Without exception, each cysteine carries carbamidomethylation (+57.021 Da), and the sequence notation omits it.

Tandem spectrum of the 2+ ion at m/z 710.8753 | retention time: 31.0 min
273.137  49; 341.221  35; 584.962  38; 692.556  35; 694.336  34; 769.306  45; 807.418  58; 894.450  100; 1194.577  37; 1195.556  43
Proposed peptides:
1. LINWSLTDTTTR	0.90
PTMs: none
Elemental formula: C62H101N17O21
Precursor mass error: +0.2 ppm
Share of listed intensity explained: 56%
Cleavages seen: 5 of 11
From protein: Mechanosensitive channel MscK (mscK, P77338)
Location: 991-1002
Species: Escherichia coli
Stretches of unproven order: T7-R12
Peak assignments:
ion	m/z
b3	341.221
y6	694.336
y7	807.418
y8	894.450
y10	1194.577

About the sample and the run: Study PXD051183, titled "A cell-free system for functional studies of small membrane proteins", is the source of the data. Species: Escherichia coli. Experimental condition: extract: anti-FLAG magnetic bead pull-down. Proteolysis was carried out with trypsin. Data were collected on Orbitrap Exploris 480.